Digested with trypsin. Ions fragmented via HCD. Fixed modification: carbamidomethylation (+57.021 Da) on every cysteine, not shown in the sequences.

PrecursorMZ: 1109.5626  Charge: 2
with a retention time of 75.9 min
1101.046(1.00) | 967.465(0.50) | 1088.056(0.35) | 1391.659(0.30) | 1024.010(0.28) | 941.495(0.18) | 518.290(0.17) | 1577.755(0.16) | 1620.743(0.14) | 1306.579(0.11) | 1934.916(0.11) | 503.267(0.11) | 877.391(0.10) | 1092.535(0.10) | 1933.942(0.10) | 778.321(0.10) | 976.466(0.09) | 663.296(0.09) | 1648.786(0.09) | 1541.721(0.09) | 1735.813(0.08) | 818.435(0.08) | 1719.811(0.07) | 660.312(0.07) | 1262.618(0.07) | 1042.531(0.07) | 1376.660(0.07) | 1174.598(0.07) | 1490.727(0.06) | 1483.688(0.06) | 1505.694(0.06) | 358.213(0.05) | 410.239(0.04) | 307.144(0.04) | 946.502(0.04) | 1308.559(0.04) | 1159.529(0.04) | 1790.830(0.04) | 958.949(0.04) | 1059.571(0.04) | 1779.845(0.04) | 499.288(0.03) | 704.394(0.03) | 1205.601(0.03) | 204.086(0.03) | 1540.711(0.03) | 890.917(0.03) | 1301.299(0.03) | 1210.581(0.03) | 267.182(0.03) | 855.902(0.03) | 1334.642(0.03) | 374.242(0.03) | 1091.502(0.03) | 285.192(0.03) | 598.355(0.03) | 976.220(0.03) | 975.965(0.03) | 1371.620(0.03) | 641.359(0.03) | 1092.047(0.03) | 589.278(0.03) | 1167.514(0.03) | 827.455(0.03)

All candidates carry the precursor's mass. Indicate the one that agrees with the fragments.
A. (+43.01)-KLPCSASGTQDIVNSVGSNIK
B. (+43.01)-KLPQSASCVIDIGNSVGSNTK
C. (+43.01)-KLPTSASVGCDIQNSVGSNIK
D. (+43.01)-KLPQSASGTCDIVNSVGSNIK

C, peptide (+43.01)-KLPTSASVGCDIQNSVGSNIK.

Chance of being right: 95%
Annotation: p-NH3^2 1101.046, y19^2 967.465, y13 1391.659, y20^2 1024.010, y5 518.290, y15 1577.755, y19 1933.942, y16 1648.786, y17 1735.813, y8 818.435, y11 1174.598, y14 1490.727, y9 946.502, b11 1159.529, y19-NH3^2 958.949, y10 1059.571, y7 704.394, b2-H2O 267.182, y12 1334.642, y3 374.242, b2 285.192, b6 641.359, b8 827.455